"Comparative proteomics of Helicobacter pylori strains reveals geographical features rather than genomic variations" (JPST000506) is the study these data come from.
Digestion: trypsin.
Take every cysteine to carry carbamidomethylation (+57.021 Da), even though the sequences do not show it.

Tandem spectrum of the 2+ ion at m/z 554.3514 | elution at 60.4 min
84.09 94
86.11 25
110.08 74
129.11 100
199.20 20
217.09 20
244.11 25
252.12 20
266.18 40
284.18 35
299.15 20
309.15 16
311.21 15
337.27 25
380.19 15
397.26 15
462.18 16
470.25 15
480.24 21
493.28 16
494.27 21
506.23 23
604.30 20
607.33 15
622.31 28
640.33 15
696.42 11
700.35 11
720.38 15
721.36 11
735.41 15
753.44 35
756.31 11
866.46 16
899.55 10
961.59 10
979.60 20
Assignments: y2 284.18 | y3 397.26 | y4-NH3 494.27 | y6-H2O 735.41 | b8 961.59 | y8 979.60
Top hit: KLILENLHK, probable
Modifications: none; Formula: C51H90N14O13; Theoretical neutral mass: 1106.6812 Da; Intensity explained: 13%; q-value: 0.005; Precursor neutral mass: 1106.688 Da